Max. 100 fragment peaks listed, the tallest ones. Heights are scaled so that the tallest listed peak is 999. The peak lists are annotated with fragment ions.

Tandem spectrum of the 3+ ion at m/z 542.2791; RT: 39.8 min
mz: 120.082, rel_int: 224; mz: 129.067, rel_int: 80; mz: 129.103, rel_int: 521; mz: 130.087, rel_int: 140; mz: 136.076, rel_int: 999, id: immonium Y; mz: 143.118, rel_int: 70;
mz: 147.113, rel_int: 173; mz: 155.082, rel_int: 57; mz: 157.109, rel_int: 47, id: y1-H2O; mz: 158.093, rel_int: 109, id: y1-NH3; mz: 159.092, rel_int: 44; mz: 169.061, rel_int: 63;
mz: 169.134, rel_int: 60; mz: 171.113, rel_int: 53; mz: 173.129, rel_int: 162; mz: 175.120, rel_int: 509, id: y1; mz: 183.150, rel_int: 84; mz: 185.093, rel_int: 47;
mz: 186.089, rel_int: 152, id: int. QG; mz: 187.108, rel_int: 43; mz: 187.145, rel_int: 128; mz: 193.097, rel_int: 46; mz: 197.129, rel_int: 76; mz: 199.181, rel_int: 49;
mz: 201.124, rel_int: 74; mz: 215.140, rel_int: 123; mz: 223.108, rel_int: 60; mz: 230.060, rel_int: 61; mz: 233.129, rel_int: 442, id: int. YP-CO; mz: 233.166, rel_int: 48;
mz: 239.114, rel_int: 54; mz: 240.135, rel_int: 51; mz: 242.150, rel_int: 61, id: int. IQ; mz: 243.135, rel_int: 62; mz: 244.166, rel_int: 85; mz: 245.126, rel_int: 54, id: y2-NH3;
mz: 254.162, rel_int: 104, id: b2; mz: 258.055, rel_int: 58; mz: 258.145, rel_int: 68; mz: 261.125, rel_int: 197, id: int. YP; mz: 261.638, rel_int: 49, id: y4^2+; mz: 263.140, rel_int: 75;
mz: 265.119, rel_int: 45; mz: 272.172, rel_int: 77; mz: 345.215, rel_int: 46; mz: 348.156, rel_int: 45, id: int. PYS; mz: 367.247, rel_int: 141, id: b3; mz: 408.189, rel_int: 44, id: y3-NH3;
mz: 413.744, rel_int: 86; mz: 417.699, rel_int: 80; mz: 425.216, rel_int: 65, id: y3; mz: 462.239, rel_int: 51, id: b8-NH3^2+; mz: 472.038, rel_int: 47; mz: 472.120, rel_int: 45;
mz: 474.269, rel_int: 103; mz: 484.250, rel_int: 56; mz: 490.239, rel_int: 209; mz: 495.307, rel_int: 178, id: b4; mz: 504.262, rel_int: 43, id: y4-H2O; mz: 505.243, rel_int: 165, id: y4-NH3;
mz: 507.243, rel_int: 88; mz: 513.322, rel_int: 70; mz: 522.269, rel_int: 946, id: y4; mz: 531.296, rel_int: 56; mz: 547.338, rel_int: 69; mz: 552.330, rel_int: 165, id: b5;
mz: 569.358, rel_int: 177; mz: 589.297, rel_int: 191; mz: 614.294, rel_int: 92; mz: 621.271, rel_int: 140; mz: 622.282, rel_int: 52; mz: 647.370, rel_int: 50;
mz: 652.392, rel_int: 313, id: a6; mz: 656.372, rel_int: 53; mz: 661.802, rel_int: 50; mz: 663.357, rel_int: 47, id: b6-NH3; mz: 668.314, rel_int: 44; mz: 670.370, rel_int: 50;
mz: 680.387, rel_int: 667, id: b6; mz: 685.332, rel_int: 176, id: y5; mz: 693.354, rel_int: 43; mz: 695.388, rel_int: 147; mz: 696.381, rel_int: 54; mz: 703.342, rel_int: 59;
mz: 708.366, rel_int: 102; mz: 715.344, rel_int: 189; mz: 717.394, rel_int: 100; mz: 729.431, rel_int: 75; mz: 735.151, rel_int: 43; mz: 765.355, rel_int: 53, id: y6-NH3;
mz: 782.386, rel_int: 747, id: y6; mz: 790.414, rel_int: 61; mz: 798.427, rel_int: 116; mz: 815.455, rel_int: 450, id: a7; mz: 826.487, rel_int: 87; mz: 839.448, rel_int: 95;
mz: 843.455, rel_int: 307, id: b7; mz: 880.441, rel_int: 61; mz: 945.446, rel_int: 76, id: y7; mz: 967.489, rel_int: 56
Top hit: RPIQGQYPYPYSR - 0.99
Mods: none
Chemical formula: C75H109N21O20
Precursor mass error: -0.2 ppm
Share of listed intensity explained: 54%
Backbone bonds with an ion: 10 of 12
From protein: AT-rich interactive domain-containing protein 1B (ARID1B, Q8NFD5)
Protein positions: 1487-1499
Residues the ladder does not order: R1-P2, Y11-S12

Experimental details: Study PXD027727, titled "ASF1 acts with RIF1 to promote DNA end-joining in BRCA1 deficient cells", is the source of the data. The sample was obtained from Homo sapiens. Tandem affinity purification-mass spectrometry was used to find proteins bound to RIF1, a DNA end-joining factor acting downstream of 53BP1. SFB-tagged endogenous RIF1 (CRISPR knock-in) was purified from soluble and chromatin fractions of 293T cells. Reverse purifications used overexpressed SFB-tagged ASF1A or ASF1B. Experimental condition: strain: HEK293T; material: cells; genotype: SFB tag knock-in at endogenous RIF1 N-terminus; treatment: bait: SFB-RIF1; extract: chromatin fraction, tandem affinity purification. Proteolysis was carried out with trypsin. Mass spectrometer: Q Exactive HF. Fragmentation method: HCD.